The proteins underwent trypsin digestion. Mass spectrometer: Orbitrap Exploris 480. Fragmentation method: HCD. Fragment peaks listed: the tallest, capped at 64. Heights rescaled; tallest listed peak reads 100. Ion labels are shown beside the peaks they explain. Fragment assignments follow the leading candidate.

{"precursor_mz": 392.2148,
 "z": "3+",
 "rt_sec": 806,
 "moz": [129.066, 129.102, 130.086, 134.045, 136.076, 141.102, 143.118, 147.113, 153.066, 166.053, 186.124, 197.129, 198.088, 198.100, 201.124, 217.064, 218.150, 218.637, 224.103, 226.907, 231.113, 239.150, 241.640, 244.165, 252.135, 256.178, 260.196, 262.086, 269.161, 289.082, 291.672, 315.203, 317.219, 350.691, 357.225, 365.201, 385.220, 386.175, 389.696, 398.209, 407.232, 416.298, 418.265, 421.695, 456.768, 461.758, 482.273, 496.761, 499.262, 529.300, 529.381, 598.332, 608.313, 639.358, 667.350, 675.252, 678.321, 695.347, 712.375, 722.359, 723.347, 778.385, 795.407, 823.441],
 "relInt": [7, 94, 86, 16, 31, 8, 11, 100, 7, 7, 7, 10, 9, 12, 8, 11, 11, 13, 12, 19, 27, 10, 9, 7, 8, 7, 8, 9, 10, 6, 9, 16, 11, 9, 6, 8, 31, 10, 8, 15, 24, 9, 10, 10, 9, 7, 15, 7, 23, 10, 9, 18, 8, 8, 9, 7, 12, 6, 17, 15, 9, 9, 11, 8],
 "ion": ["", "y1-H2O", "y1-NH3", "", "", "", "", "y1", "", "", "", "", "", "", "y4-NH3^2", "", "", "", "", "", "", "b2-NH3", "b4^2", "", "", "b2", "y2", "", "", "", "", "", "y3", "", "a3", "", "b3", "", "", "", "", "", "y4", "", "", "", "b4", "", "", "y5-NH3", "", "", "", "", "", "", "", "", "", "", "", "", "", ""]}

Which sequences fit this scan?
VREPM[Oxidation]QTGIK, probability 0.99

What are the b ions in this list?
b2, b3 and b4.

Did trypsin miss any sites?
1, on the C-terminal side of R2.

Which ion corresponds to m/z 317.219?
The ion y3 accounts for m/z 317.219: the last 3 residues (GIK), charge 1+.

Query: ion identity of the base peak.
The ion y1 gives the peak at m/z 147.113; it corresponds to the last residue (K), charge 1+.